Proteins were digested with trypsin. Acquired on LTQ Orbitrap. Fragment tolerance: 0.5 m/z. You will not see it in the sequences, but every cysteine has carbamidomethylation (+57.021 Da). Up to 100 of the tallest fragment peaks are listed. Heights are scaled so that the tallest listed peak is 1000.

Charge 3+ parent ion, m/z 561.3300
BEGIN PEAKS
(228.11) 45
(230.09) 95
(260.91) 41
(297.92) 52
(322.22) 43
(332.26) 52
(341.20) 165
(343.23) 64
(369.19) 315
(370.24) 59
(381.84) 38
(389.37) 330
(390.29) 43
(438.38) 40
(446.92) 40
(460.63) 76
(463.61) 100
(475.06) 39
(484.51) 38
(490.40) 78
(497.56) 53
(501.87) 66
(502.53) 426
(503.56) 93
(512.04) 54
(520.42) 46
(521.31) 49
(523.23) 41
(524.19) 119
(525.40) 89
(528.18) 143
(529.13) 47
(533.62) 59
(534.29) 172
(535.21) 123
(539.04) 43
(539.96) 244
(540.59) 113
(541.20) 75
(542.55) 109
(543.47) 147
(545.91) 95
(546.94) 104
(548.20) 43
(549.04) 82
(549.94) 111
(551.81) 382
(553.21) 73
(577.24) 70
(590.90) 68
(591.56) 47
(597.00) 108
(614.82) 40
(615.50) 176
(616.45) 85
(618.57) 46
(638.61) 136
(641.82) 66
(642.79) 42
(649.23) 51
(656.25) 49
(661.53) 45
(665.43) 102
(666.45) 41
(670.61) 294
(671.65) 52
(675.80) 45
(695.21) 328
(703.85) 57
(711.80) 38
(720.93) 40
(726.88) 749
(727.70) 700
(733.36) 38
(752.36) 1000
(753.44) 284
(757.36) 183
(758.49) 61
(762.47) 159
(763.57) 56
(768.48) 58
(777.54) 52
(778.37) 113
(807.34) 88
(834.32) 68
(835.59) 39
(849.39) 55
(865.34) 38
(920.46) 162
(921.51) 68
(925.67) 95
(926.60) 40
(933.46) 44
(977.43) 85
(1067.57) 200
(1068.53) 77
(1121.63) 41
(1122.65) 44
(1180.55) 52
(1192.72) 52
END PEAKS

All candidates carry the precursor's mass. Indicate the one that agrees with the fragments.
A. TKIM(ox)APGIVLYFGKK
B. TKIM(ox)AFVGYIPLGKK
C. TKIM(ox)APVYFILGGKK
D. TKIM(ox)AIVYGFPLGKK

C, namely TKIM(ox)APVYFILGGKK. Matched fragment ions of the b and y series: 14 for A, 14 for B, 25 for C and 13 for D.

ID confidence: confident
Peak annotations: y13²⁺ (726.88), y5 (502.53), y4 (389.37), y12²⁺ (670.61), b9 (1067.57), b7 (757.36), y6 (615.50), b9²⁺ (534.29), b8 (920.46), y7 (762.47), b11-H2O²⁺ (638.61), y11²⁺ (597.00), y8²⁺ (463.61), y8 (925.67), b2 (230.09), y5 M+1 (503.56), y6 M+1 (616.45), b4 (490.40), b9 M+1 (1068.53), b8 M+1 (921.51), b10²⁺ (590.90), b3 (343.23), b7 M+1 (758.49), b14²⁺ (768.48), y7 M+1 (763.57), y3 (332.26), y11 (1192.72), b10 (1180.55), y4 M+1 (390.29), y10 (1121.63), y8 M+1 (926.60), y7²⁺ (381.84)